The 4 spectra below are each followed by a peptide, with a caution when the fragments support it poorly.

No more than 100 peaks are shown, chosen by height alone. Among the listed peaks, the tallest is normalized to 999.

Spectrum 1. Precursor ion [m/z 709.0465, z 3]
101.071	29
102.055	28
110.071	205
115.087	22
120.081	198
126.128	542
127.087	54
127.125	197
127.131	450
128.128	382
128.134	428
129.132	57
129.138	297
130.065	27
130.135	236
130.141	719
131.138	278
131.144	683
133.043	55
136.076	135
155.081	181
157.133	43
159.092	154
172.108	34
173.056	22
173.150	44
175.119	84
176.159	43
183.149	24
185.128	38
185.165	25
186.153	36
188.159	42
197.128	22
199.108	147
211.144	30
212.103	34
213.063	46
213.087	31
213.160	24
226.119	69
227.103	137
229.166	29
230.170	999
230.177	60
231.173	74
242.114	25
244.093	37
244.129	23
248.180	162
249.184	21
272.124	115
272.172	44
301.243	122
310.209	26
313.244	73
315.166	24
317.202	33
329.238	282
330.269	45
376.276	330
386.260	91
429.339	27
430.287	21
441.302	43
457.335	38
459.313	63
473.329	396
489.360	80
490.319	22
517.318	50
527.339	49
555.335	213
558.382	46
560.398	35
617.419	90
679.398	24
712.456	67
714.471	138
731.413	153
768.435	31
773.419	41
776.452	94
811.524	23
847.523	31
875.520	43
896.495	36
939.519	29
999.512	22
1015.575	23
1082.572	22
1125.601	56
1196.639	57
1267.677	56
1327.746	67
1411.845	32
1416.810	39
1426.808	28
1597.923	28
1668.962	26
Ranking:
* (tmt)-SLSVDPNTWQTLLHER (moderate)
Neutral mass: 2124.118 Da
Matched peaks: 101.071 (Imm-Q); 102.055 (Imm-E); 110.071 (Imm-H); 126.128 (tag reporter); 127.125 (tag reporter); 127.131 (tag reporter); 128.128 (tag reporter); 128.134 (tag reporter); 129.132 (tag reporter); 129.138 (tag reporter); 130.135 (tag reporter); 130.141 (tag reporter); 131.138 (tag reporter); 131.144 (tag reporter); 159.092 (Imm-W); 175.119 (y1); 230.170 (intact tag); 231.173 (intact tag isotope); 317.202 (b1); 430.287 (b2); 517.318 (b3); 731.413 (b5); 768.435 (y6); 896.495 (y7); 1082.572 (y8)

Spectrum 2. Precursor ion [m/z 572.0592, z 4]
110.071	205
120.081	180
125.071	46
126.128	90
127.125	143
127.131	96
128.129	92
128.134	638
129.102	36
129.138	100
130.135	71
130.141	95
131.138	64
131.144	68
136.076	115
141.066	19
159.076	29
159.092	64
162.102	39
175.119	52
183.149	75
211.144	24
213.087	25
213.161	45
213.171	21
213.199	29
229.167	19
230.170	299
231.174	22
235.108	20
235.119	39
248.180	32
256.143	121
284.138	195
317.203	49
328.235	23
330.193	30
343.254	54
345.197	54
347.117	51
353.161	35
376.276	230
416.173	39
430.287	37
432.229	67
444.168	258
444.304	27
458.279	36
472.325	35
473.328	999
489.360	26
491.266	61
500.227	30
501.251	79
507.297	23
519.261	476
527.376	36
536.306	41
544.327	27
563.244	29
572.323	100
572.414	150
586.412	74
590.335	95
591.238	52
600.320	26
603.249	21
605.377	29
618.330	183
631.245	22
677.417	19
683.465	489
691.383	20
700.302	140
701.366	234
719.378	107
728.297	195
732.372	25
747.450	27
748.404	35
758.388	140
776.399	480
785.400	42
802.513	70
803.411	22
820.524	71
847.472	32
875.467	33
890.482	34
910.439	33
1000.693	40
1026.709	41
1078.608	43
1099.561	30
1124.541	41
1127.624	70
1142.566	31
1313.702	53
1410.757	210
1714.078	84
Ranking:
* (tmt)-DSSVTGVPWC(cam)FHPLPK(tmt) (very high)
PTMs: a TMT 6/10/11-plex tag on the N-terminus, carbamidomethylation on C10 and a TMT 6/10/11-plex tag on K16; Backbone bonds with an ion: 14 of 15; Source protein: Trefoil factor 2 (TFF2, Q03403); Residues: 60-75; Neutral mass: 2284.208 Da
Matched peaks: 110.071 (Imm-H); 120.081 (Imm-F); 126.128 (tag reporter); 127.125 (tag reporter); 127.131 (tag reporter); 128.129 (tag reporter); 128.134 (tag reporter); 129.138 (tag reporter); 130.135 (tag reporter); 130.141 (tag reporter); 131.138 (tag reporter); 131.144 (tag reporter); 141.066 (internal-TG-H2O); 159.076 (internal-TG); 159.092 (Imm-W); 183.149 (internal-PL-CO); 211.144 (internal-PL); 230.170 (intact tag); 231.174 (intact tag isotope); 235.119 (internal-HP); 256.143 (internal-PW-CO); 284.138 (internal-PW); 317.203 (a1); 345.197 (b1); 347.117 (internal-WC(cam)); 376.276 (y1); 432.229 (b2); 444.168 (internal-PWC(cam)); 473.328 (y2); 491.266 (a3); 501.251 (b3-H2O); 519.261 (b3); 586.412 (y3); 590.335 (a4); 591.238 (internal-PWC(cam)F); 600.320 (b4-H2O); 618.330 (b4); 631.245 (internal-WC(cam)FH); 683.465 (y4); 691.383 (a5); 701.366 (b5-H2O); 719.378 (b5); 728.297 (internal-PWC(cam)FH); 748.404 (a6); 758.388 (b6-H2O); 776.399 (b6); 820.524 (y5); 847.472 (a7); 875.467 (b7); 1127.624 (y7); 1313.702 (y8); 1410.757 (y9)

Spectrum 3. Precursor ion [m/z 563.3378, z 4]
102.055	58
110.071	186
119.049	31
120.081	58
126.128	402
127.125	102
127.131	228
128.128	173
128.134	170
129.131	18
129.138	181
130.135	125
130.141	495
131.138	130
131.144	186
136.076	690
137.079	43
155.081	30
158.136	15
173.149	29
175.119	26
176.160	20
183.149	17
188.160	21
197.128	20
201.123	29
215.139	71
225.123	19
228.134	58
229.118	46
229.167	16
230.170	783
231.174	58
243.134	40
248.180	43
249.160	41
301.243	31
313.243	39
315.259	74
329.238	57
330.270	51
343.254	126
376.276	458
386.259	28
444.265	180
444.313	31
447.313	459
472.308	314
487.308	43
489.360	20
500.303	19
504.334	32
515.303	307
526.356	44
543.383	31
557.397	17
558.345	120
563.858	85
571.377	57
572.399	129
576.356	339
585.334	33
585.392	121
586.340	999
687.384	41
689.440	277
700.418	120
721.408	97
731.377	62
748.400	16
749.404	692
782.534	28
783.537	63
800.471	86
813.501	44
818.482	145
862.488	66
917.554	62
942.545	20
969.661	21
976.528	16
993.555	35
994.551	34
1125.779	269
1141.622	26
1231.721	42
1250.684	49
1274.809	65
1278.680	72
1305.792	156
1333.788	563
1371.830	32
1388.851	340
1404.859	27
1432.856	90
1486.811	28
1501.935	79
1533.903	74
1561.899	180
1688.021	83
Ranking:
* (tmt)-VDAAYLNK(tmt)VELEAK(tmt) (very high)
PTMs: a TMT 6/10/11-plex tag on the N-terminus, a TMT 6/10/11-plex tag on K8 and a TMT 6/10/11-plex tag on K14; Backbone bonds with an ion: 13 of 13; Source protein: Keratin, type II cytoskeletal 4 (KRT4, P19013); Residues: 248-261; Neutral mass: 2249.322 Da
Matched peaks: 102.055 (Imm-E); 126.128 (tag reporter); 127.125 (tag reporter); 127.131 (tag reporter); 128.128 (tag reporter); 128.134 (tag reporter); 129.131 (tag reporter); 129.138 (tag reporter); 130.135 (tag reporter); 130.141 (tag reporter); 131.138 (tag reporter); 131.144 (tag reporter); 136.076 (Imm-Y); 137.079 (Imm-Y isotope); 201.123 (internal-VE-CO); 215.139 (internal-EL-CO); 225.123 (internal-EL-H2O); 228.134 (internal-LN); 229.118 (internal-VE); 230.170 (intact tag); 231.174 (intact tag isotope); 243.134 (internal-EL); 301.243 (a1); 329.238 (b1); 376.276 (y1); 444.265 (b2); 444.313 (internal-NK(tmt)-CO); 447.313 (y2); 472.308 (internal-NK(tmt)); 487.308 (a3); 515.303 (b3); 558.345 (y3-H2O); 571.377 (internal-NK(tmt)V); 576.356 (y3); 585.392 (internal-LNK(tmt)); 586.340 (b4); 689.440 (y4); 700.418 (internal-NK(tmt)VE); 721.408 (a5); 749.404 (b5); 800.471 (y5-H2O); 818.482 (y5); 862.488 (b6); 917.554 (y6); 976.528 (b7); 1274.809 (y7); 1305.792 (a8); 1333.788 (b8); 1371.830 (y8-NH3); 1388.851 (y8); 1404.859 (a9); 1432.856 (b9); 1501.935 (y9); 1533.903 (a10); 1561.899 (b10)

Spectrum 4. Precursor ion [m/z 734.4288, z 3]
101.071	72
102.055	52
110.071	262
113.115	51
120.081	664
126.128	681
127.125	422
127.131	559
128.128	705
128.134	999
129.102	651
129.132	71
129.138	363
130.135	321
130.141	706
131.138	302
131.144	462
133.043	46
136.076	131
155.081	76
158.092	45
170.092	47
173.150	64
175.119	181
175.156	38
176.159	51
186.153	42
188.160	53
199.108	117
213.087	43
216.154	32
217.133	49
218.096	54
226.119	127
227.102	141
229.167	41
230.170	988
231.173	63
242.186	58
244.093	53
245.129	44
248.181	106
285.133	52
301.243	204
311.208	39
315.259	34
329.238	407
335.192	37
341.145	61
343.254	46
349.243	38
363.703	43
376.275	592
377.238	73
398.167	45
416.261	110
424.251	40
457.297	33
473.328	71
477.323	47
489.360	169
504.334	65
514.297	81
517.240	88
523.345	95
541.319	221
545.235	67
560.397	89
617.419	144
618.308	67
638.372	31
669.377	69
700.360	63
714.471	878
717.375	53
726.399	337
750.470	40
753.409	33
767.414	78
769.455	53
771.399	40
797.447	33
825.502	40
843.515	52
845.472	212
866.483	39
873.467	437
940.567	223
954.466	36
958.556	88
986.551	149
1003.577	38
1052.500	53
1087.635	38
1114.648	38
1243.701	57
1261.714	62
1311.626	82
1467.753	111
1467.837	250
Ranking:
* VPDQGFIK(tmt)FPEPGAIK(tmt) (very high)
PTMs: a TMT 6/10/11-plex tag on K8 and a TMT 6/10/11-plex tag on K16; Backbone bonds with an ion: 8 of 15; Source protein: Small proline-rich protein 3 (SPRR3, Q9UBC9); Residues: 117-132; Neutral mass: 2200.265 Da
Matched peaks: 101.071 (Imm-Q); 102.055 (Imm-E); 120.081 (Imm-F); 126.128 (tag reporter); 127.125 (tag reporter); 127.131 (tag reporter); 128.128 (tag reporter); 128.134 (tag reporter); 129.132 (tag reporter); 129.138 (tag reporter); 130.135 (tag reporter); 130.141 (tag reporter); 131.138 (tag reporter); 131.144 (tag reporter); 226.119 (internal-PGA); 230.170 (intact tag); 231.173 (intact tag isotope); 341.145 (internal-PDQ); 376.275 (y1); 398.167 (internal-PDQG); 489.360 (y2); 545.235 (internal-PDQGF); 560.397 (y3); 617.419 (y4); 714.471 (y5); 825.502 (y6-H2O); 843.515 (y6); 940.567 (y7); 1087.635 (y8); 1114.648 (b8); 1243.701 (b9-H2O); 1261.714 (b9)

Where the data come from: Material from Homo sapiens was analysed. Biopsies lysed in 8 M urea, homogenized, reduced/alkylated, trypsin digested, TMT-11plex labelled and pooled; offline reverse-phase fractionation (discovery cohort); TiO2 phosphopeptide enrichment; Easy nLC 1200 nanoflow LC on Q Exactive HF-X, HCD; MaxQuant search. Enzyme used for proteolysis: trypsin. These spectra were measured on Q Exactive HF-X. Peaks come from MaxQuant's processed lists, in which most multiply charged fragments are given as 1+.